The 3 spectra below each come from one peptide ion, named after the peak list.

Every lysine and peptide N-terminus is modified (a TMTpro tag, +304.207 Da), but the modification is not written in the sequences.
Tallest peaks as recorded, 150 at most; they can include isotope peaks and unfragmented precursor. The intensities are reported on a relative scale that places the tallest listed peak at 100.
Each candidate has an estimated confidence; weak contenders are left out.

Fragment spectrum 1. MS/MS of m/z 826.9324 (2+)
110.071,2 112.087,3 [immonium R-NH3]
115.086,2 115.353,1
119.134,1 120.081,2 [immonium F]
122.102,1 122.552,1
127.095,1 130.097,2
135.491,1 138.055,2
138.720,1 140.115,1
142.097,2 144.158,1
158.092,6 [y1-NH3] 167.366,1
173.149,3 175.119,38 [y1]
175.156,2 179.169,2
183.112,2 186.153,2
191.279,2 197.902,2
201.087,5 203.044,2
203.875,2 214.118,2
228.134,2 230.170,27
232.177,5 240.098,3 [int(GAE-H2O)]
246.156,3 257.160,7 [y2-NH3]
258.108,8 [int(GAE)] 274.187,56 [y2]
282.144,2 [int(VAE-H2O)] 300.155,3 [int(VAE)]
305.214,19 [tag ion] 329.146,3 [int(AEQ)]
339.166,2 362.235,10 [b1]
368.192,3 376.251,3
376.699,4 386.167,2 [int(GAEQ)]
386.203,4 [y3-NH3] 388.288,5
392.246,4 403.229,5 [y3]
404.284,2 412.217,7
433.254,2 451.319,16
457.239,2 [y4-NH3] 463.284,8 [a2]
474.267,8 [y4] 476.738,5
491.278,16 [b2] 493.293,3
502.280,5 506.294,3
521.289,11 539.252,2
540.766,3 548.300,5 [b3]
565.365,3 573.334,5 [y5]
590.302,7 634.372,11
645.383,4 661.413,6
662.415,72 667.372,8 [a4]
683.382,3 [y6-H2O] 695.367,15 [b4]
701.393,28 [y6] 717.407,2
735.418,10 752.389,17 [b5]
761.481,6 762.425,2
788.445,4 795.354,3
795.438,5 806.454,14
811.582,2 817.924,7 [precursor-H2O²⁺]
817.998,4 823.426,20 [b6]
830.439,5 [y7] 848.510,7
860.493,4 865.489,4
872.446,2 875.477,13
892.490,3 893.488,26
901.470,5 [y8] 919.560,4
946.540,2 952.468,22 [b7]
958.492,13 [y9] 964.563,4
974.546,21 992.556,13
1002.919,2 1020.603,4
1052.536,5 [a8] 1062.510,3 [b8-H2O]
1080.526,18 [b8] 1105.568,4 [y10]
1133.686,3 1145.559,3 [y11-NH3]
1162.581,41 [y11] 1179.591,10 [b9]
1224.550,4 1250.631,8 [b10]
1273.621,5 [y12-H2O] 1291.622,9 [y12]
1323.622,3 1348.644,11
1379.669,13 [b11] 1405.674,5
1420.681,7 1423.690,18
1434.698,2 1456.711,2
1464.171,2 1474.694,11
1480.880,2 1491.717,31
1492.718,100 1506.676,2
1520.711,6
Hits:
  GEGFGAEQVAEVR | 0.99
Modifications: only the fixed ones
Precursor neutral mass: 1651.850 Da

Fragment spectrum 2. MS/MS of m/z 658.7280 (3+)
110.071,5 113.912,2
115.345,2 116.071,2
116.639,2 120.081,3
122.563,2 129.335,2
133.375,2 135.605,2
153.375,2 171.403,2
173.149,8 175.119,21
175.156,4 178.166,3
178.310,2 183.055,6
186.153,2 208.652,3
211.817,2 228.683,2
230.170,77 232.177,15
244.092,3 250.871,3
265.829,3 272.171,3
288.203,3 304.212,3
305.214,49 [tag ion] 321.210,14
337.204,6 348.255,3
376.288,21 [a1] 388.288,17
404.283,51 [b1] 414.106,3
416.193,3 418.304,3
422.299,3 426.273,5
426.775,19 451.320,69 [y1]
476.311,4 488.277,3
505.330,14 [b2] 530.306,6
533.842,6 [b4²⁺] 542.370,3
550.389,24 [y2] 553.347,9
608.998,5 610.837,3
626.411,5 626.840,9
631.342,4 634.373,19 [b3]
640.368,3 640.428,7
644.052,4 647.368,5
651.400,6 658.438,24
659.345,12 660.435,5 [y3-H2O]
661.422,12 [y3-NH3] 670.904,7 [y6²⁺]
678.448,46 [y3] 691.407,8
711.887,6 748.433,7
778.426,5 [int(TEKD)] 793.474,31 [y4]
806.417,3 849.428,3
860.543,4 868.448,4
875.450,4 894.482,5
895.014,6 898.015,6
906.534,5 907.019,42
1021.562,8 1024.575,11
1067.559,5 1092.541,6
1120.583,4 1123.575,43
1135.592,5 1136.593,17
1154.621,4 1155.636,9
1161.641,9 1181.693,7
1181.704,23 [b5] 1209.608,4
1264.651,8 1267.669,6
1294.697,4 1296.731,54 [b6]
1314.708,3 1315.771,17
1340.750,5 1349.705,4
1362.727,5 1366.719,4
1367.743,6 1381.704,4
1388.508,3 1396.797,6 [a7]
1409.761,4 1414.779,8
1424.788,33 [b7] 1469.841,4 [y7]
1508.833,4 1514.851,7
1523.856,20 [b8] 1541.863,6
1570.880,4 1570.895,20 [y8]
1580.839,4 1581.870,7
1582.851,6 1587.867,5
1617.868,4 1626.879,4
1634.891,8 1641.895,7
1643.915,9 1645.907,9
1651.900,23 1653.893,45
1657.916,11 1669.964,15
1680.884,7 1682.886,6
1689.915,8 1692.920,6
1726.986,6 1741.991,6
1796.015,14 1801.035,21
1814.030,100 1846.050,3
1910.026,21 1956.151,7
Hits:
  VTEKDDQVK | 0.99
Modifications: only the fixed ones
Precursor neutral mass: 1973.162 Da

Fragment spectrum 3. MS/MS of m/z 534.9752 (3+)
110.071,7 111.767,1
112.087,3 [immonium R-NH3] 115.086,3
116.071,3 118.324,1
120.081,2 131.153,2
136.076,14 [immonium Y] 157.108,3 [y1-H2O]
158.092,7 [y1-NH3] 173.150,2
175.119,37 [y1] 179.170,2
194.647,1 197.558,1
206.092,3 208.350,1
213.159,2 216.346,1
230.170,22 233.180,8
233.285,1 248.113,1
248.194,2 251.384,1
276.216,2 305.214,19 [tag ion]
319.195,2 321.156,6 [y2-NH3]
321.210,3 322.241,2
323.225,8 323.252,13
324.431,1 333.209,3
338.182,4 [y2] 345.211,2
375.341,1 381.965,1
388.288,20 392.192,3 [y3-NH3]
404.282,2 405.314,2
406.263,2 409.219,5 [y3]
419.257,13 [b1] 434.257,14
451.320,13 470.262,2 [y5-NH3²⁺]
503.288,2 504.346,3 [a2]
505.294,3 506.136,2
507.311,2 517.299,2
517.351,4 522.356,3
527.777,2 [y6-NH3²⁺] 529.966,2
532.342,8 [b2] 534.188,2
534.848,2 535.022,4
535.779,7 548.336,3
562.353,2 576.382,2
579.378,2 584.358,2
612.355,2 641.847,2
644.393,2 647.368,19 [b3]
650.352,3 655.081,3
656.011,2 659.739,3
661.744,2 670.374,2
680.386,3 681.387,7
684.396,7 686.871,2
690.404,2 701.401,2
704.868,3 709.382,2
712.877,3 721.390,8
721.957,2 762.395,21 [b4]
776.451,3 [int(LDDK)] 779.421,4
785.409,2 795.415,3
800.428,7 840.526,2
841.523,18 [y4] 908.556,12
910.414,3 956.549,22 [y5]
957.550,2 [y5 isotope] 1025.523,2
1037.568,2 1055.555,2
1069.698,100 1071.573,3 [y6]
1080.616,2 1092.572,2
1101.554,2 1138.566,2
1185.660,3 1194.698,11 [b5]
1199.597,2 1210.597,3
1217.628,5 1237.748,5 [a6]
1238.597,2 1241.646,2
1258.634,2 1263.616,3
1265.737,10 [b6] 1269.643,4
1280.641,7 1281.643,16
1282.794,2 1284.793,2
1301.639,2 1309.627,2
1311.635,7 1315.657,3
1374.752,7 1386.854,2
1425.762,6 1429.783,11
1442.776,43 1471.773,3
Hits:
  NLDDKAYR | 0.99
Modifications: only the fixed ones
Precursor neutral mass: 1601.904 Da

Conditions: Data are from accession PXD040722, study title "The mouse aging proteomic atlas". Species sampled: Mus musculus. The protein sample was treated with trypsin for digestion. Tandem mass spectra were obtained on Orbitrap Fusion Lumos.